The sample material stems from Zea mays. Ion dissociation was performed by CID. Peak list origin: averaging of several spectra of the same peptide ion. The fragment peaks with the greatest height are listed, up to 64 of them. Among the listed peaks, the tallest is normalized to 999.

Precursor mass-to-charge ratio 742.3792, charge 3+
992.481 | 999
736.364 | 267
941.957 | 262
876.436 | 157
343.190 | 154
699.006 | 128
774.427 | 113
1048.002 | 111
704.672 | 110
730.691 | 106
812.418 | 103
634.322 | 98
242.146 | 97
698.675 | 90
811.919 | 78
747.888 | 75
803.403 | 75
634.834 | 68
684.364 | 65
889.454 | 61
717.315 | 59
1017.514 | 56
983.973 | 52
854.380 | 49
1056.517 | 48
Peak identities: y7 774.427, y8 889.454, y9 1017.514, y11^2+ 634.322, y13^2+ 747.888, y14^2+ 811.919, y15^2+ 876.436, y16^2+ 941.957, y17^2+ 992.481, y18^2+ 1056.517, y18^3+ 704.672, b2 242.146, b3 343.190, y14-NH3^2+ 803.403, y17-NH3^2+ 983.973, y18-NH3^2+ 1048.002, prec-H2O^3+ 736.364, y11^2+ M+1 634.834, y14^2+ M+1 812.418
Match: LQTMEQQVHLQDALNDTLK, probability 99%
Modifications: none
Formula: C94H157N27O33S
Intensity explained: 86%
Residues whose order the peaks leave open: Q7-V8, H9-L10, A13-K19